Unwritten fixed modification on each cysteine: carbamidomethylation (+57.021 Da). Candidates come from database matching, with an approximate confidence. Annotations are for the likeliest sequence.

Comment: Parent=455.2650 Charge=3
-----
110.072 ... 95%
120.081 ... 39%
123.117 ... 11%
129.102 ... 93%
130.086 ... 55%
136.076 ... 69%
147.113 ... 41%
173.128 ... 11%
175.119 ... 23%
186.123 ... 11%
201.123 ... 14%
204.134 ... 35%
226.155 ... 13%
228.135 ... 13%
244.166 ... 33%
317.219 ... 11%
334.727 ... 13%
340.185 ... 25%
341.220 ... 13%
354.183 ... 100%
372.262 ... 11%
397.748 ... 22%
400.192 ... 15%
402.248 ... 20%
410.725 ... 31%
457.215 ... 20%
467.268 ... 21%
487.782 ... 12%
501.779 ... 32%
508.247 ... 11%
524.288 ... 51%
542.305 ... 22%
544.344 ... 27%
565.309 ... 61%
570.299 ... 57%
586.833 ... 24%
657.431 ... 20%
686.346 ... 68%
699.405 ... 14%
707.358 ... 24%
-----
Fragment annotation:
| m/z | ion |
|---|---|
| 354.18 | b6(2+) |
| 110.07 | imm. H |
| 129.10 | y1-18 |
| 570.30 | b5 |
| 130.09 | y1-17 |
| 524.29 | b9(2+) |
| 147.11 | y1 |
| 204.13 | y2 |
| 410.73 | b7(2+) |
| 544.34 | y5 |
| 707.36 | b6 |
| 397.75 | y7(2+) |
| 542.31 | a5 |
| 467.27 | b8(2+) |
| 457.22 | b4 |
| 657.43 | y6 |
| 400.19 | b3 |
| 228.14 | int(LN) |
| 341.22 | int(ILN) |
| 317.22 | y3 |
| 186.12 | y2-18 |
Sequence: RQDGIHILNIGK
Certainty: 99%
Precursor mass error: -0.0 ppm
Bonds covered: 9 of 11
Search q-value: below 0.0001
From protein: Small ribosomal subunit protein uS2 (Esi_0110_0002, D7FHP2)

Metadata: Taxon: Ectocarpus siliculosus. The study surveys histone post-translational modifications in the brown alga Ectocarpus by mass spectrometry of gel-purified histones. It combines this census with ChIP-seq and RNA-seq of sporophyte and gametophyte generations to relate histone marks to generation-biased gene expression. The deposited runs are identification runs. Sample details: strain: Ec32; material: histones from isolated nuclei; extract: acid-extracted histones, SDS-PAGE gel band, protease digest. The enzyme used for digestion was trypsin. Peptides were fragmented with HCD and the spectra were recorded on Q Exactive HF-X.